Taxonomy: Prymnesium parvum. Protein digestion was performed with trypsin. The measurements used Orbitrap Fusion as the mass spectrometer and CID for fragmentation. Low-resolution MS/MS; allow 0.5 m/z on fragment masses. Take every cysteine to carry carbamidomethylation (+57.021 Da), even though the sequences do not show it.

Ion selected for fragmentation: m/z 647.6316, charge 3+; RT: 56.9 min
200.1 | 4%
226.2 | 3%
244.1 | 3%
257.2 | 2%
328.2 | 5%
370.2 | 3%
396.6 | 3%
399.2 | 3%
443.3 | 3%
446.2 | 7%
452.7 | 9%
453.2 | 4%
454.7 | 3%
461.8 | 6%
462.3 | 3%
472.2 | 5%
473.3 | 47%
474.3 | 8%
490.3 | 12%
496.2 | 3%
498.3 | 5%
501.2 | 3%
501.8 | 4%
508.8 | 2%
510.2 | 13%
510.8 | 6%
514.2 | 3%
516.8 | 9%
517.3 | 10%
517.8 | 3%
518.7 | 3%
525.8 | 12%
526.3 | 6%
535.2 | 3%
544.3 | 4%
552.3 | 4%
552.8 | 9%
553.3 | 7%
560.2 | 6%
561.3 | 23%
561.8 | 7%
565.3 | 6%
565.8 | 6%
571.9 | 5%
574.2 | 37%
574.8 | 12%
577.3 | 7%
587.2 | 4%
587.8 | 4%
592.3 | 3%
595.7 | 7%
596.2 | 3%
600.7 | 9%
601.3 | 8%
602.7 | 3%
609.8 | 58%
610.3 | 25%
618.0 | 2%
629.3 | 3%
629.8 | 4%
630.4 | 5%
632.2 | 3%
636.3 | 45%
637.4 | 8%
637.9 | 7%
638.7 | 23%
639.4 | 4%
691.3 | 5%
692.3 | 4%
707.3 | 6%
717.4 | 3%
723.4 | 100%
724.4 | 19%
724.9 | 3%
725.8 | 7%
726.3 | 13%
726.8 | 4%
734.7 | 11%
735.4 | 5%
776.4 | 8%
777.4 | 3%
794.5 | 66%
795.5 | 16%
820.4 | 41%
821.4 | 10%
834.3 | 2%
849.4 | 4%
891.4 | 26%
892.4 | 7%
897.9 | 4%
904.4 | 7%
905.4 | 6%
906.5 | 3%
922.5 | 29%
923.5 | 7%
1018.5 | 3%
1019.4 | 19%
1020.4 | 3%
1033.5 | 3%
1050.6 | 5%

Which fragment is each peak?
b2-H2O (226.2); b2 (244.1); y9-H2O++ (452.7); y9++ (461.8); b4-H2O (472.2); y5 (473.3); y5 M+1 (474.3); b4 (490.3); b9++ (510.2); y10-H2O++ (516.8); y10++ (525.8); y11++ (561.3); b10++ (574.2); b11-H2O++ (600.7); b11++ (609.8); y6 (636.3); b6 (707.3); y7 (723.4); y7 M+1 (724.4); b13++ (734.7); y8-H2O (776.4); y8 (794.5); y8 M+1 (795.5); b7 (820.4); b7 M+1 (821.4); y16++ (849.4); b8 (891.4); b8 M+1 (892.4); y9 (922.5); y9 M+1 (923.5); b9 (1019.4); b9 M+1 (1020.4); y10 (1050.6)

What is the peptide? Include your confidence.
DKDMCGLAQQASYPTGAK
Match probability: 0.99

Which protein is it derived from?
Uncharacterized protein (AB1Y20_019525, A0AB34JUC5), residues 317 to 334 (other genes whose proteins hold it: 8).

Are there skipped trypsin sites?
1 left uncut: after K2.